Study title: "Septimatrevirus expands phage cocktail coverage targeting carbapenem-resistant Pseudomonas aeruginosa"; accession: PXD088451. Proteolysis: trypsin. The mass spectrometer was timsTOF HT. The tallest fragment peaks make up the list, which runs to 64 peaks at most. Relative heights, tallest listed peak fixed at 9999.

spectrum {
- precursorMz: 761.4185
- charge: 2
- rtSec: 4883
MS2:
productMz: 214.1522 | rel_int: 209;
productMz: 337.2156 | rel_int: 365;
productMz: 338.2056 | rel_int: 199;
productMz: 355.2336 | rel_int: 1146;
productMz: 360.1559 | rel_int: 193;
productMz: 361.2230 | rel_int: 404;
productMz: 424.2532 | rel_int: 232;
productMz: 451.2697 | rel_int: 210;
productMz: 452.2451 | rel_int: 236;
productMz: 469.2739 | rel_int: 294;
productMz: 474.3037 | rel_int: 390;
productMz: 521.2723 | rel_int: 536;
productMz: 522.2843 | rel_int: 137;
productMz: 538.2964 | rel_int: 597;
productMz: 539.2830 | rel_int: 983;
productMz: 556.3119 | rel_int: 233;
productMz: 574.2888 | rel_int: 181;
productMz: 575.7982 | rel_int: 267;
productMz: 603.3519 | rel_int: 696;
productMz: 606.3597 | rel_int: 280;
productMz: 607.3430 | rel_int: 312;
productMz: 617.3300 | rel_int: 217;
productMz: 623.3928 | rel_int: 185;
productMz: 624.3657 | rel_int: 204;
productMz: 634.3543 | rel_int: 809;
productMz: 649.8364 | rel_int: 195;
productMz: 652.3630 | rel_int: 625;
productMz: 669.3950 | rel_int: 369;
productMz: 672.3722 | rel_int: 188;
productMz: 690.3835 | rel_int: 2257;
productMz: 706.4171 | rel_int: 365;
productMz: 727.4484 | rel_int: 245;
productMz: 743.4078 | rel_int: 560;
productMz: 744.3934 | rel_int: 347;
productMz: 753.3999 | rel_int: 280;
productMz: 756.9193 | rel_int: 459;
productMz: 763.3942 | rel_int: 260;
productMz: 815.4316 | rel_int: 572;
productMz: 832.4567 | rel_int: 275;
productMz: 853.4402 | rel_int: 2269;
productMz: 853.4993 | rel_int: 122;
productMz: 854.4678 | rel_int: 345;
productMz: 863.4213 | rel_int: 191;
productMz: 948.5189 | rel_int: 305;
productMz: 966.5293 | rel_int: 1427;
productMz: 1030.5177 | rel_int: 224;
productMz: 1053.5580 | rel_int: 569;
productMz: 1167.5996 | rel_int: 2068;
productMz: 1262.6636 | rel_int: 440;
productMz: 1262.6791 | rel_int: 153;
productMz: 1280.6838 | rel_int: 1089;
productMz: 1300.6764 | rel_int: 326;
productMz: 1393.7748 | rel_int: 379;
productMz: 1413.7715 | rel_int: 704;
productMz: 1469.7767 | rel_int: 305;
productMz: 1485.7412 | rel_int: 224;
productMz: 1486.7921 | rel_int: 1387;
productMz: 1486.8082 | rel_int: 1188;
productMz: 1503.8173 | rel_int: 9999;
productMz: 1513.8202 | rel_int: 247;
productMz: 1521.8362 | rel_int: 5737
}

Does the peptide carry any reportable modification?
No, nothing to report.

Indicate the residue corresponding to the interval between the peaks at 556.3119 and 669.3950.
Delta = 113.0831; match: leucine or isoleucine (L/I) (residue mass 113.0841).

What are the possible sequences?
1. QLLNSLYSELSVR - 0.99

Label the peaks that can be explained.
a2 214.1522, b3-17 338.2056, b3 355.2336, y3 361.2230, b4-18 451.2697, b4-17 452.2451, b4 469.2739, y4 474.3037, b5-18 538.2964, b5-17 539.2830, b5 556.3119, y10-17^2 575.7982, y5 603.3519, b6-17 652.3630, b6 669.3950, y6-18 672.3722, y6 690.3835, b7-17 815.4316, b7 832.4567, y7 853.4402, y8-18 948.5189, y8 966.5293, b9-18 1030.5177, y9 1053.5580, y10 1167.5996, y11-18 1262.6791, y11 1280.6838, y12 1393.7748, p 1521.8362

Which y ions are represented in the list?
y3, y4, y5, y6, y7, y8, y9, y10, y11 and y12.

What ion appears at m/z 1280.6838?
Identity of m/z 1280.6838: y11 - the last 11 residues (LNSLYSELSVR), charge 1+.

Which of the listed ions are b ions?
b3, b4, b5, b6 and b7.

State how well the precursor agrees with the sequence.
The theoretical m/z is 761.4172, which gives an error of +1.7 ppm.